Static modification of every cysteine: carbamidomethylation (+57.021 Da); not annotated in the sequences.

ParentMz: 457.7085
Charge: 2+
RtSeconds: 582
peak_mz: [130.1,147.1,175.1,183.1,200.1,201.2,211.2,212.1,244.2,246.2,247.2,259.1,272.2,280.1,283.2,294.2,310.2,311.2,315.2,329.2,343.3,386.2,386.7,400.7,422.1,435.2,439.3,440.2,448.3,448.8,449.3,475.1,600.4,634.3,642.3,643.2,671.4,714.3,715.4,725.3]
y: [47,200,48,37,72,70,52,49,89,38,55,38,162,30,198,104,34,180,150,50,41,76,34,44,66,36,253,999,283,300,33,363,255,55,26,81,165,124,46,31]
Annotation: 175.1 (y(1)), 272.2 (y(2)), 343.3 (y(3)), 440.2 (y(4)), 600.4 (y(5)), 671.4 (y(6)), 400.7 (y(7)++), 244.2 (b(3)), 315.2 (b(4)), 475.1 (b(5)), 643.2 (b(7)), 448.8 (parent-H2O++)
Proposed peptide: GGEACPAPR, very strong, 99%
PTMs: only the fixed ones; Monoisotopic mass: 913.4076 Da; Precursor mass error: -5.6 ppm; Cleavages seen: 7 of 8; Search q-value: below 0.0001; From protein: Attractin/MKLN-like beta-propeller domain-containing protein (AB1Y20_010419, A0AB34IQQ6); Location: 158-166; Neutral mass: 913.402 Da

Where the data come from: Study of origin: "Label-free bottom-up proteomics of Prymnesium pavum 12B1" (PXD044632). The sample is from Prymnesium parvum. Digestion of the proteins employed trypsin. Fragmentation was carried out by CID, with Orbitrap Fusion as the instrument. Low-resolution MS/MS; allow 0.5 m/z on fragment masses.